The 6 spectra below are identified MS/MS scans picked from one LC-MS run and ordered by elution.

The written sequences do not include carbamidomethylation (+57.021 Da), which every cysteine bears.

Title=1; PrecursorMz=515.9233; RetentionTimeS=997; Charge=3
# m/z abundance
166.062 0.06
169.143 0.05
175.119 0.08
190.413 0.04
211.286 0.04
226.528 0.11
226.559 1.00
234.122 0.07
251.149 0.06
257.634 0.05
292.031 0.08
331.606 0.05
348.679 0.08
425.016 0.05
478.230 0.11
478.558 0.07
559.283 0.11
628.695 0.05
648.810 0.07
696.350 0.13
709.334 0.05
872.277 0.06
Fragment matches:
696.35,y6
478.23,y12+++
559.28,y5
175.12,y1
348.68,y6++
251.15,b2
Proposed peptide: IHGYEHLHSEAPR 90%
Neutral mass: 1544.748 Da

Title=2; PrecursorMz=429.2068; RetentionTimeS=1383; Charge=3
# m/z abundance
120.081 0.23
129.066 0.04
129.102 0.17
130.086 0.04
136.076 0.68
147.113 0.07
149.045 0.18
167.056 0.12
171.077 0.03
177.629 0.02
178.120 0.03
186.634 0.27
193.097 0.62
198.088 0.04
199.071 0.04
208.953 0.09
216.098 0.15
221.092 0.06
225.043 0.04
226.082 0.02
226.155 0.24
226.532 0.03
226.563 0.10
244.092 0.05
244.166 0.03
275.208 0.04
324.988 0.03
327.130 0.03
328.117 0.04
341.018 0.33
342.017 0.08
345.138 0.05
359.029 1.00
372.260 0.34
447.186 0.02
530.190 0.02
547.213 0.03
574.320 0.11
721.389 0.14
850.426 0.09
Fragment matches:
136.08,imm(Y)
193.10,a2
372.26,y3
186.63,y3++
226.16,internal PK
120.08,imm(F)
129.10,y1-H2O
216.10,internal TN
721.39,y6
574.32,y5
850.43,y7
147.11,y1
221.09,b2
345.14,internal TNE
244.09,internal NE
275.21,y2
198.09,internal TN-H2O
130.09,y1-NH3
327.13,internal TNE-H2O
547.21,b5-H2O
178.12,y3-NH3++
226.08,internal NE-H2O
447.19,internal FSDP
Proposed peptide: GYTNEFSDPKK 99%
Protein: BMP family ABC transporter substrate-binding protein (CBS1_08005, A0ABX5QT34)
Residues: 189-199
Neutral mass: 1284.599 Da

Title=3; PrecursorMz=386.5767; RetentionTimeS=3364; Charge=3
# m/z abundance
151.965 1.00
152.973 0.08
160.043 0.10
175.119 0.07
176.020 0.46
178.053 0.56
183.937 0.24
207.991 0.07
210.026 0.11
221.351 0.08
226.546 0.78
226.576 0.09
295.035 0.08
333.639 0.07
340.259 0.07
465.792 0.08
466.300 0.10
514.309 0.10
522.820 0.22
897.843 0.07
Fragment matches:
522.82,y8++
514.31,y8-NH3++
465.79,y7++
175.12,y1
Proposed peptide: LNLLRPIYR 90%
Neutral mass: 1156.708 Da

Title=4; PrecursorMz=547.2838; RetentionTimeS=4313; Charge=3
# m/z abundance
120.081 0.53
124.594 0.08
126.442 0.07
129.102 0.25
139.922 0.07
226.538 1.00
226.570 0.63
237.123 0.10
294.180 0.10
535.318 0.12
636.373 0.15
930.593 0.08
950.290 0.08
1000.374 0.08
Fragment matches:
120.08,imm(F)
129.10,y1-H2O
636.37,y5
535.32,y4
294.18,y2
237.12,a2
Proposed peptide: TYKFESTFTLQFK 90%
Protein: Peptidase S8 (CBS1_04240, A0ABX5QRB4)
Residues: 569-581
Neutral mass: 1638.830 Da

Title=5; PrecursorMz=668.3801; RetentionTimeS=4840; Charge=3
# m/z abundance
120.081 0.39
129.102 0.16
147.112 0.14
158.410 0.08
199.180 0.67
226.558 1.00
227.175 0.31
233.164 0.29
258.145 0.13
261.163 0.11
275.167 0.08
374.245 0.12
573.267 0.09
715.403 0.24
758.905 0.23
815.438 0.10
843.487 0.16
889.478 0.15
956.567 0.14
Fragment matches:
199.18,a2
120.08,imm(F)
227.18,b2
715.40,y6
758.91,y14++
843.49,y7
129.10,y1-H2O
147.11,y1
956.57,y8
258.15,y2-NH3
374.25,b3
815.44,y15++
275.17,y2
Proposed peptide: LIFITDGGMVIKPTLEQK 90%
Neutral mass: 2002.118 Da

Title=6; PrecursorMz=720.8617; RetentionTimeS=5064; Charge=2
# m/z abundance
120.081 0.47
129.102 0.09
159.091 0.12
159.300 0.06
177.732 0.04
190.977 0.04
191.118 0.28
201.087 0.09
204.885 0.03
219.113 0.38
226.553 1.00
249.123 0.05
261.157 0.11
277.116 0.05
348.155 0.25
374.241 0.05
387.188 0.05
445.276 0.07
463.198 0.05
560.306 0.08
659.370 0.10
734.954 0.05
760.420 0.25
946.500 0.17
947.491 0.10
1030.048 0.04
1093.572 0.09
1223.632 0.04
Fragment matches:
120.08,imm(F)
219.11,b2
191.12,a2
760.42,y7
348.16,b3
946.50,y8
159.09,imm(W)
261.16,y2
659.37,y6
1093.57,y9
201.09,internal AE
129.10,y1-H2O
560.31,y5
445.28,y4
374.24,y3
387.19,internal TVDA
249.12,internal EF-CO
463.20,internal EFW
277.12,internal EF
Proposed peptide: FAEFWTVDAINK 99%
Protein: Peptide ABC transporter substrate-binding protein (CBS1_06675, A0ABX5QSF3)
Residues: 195-206
Neutral mass: 1439.709 Da

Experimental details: The origin of the sample is Fervidobacterium changbaicum. Proteins were digested with trypsin. Analysis was carried out on Orbitrap Exploris 480.